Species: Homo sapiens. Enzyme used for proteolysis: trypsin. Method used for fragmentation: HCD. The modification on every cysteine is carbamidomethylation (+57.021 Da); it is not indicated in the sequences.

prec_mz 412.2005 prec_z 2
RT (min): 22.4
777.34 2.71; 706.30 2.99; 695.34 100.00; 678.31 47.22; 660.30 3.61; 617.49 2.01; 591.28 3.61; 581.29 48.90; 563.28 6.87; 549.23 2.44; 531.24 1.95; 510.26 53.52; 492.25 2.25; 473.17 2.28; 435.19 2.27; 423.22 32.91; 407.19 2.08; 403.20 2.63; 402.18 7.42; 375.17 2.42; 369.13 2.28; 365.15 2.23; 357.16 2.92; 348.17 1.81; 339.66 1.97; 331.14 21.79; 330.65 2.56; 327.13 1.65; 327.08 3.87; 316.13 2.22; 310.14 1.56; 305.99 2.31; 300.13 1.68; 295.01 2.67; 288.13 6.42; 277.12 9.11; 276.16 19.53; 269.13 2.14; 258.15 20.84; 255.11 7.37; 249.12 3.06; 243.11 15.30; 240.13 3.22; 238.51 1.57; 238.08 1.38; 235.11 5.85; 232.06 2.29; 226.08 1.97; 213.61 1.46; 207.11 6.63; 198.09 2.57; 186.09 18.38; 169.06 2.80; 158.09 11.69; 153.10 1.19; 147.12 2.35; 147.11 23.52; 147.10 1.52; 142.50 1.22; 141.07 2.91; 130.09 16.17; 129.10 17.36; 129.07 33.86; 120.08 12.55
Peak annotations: F immonium at 120.08 | b2 at 129.07 | y1-H2O at 129.10 | y1-NH3 at 130.09 | y1 at 147.11 | internal AN-CO at 158.09 | internal AN at 186.09 | internal SF-CO at 207.11 | b3-NH3 at 226.08 | internal SF at 235.11 | b3 at 243.11 | internal FE-CO at 249.12 | y2-H2O at 258.15 | y2 at 276.16 | internal FE at 277.12 | y6-NH3++ at 339.66 | y6++ at 348.17 | y7-NH3++ at 375.17 | y3 at 423.22 | internal ASFE at 435.19 | y4-H2O at 492.25 | y4 at 510.26 | y5-H2O at 563.28 | y5 at 581.29 | y6-NH3 at 678.31 | y6 at 695.34
First choice: GANASFEK, probability 0.99
Modifications: none
Chemical formula: C35H54N10O13
Precursor mass error: -0.9 ppm
Species: Homo sapiens
Observed mass: 822.386 Da